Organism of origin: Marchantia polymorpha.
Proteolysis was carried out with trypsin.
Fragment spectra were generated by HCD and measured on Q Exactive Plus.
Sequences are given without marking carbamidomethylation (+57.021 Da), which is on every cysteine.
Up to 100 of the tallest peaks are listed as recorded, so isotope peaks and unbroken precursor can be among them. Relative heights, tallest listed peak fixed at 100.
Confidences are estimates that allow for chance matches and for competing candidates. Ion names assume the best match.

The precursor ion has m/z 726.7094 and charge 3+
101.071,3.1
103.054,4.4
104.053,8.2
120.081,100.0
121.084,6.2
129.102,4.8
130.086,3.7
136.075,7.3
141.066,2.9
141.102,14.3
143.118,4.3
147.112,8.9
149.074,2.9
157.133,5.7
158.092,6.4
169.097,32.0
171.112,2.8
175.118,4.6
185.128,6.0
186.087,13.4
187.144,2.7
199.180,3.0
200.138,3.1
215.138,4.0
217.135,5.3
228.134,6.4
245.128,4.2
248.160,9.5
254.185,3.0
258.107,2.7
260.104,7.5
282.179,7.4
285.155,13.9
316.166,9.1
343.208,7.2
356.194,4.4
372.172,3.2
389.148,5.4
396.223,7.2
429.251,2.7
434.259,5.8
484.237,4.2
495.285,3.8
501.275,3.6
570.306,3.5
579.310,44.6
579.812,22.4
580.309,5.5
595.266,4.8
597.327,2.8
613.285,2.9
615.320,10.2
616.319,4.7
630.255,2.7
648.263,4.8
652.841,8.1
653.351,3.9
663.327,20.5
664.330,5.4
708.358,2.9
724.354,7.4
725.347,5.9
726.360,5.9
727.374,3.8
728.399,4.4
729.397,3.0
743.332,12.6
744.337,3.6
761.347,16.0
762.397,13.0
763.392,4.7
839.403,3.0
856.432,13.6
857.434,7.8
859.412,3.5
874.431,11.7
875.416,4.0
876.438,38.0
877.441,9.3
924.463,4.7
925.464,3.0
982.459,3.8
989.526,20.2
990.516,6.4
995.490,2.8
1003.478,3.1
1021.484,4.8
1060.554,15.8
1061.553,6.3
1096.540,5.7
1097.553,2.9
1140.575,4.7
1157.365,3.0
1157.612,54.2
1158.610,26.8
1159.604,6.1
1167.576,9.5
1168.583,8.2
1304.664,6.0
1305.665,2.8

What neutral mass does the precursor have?
The m/z less the proton mass (1.00728), all multiplied by 3, is 2177.106 Da.

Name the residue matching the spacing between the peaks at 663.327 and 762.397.
Subtraction gives 99.070, which matches the residue mass of valine (V) (99.068).

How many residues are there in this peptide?
Its length is 20 residues.

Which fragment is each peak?
101.071: Imm-Q | 104.053: Imm-M | 120.081: Imm-F | 121.084: Imm-F iso1 | 129.102: y1-H2O | 130.086: y1-NH3 | 141.102: int(PA-CO) | 147.112: y1 | 157.133: int(AI-CO) | 169.097: int(PA) | 185.128: int(AI) | 187.144: int(TL-CO) | 200.138: int(IN-CO) | 215.138: int(TL) | 228.134: int(IN) | 245.128: int(FP) | 248.160: y2 | 258.107: int(QE) | 260.104: b2 | 282.179: int(PAI) | 316.166: int(FPA) | 389.148: b3 | 396.223: int(PAIN) | 429.251: int(LFPA) | 434.259: y4 | 570.306: y11-H2O²⁺ | 579.310: y11²⁺ | 579.812: y11²⁺ iso1 | 580.309: y11²⁺ iso2 | 597.327: y17³⁺ | 630.255: b6-H2O | 648.263: b6 | 652.841: y12²⁺ | 663.327: y6 | 664.330: y6 iso1 | 743.332: b7-H2O | 744.337: b7-H2O iso1 | 761.347: b7 | 762.397: y7 | 859.412: y8-NH3 | 874.431: b8 | 876.438: y8 | 877.441: y8 iso1 | 989.526: y9 | 1003.478: b9-H2O | 1060.554: y10 | 1061.553: y10 iso1 | 1140.575: y11-NH3 | 1157.612: y11 | 1158.610: y11 iso1 | 1159.604: y11 iso2

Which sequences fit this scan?
- MQETGTLLFPAINVNDSVTK: high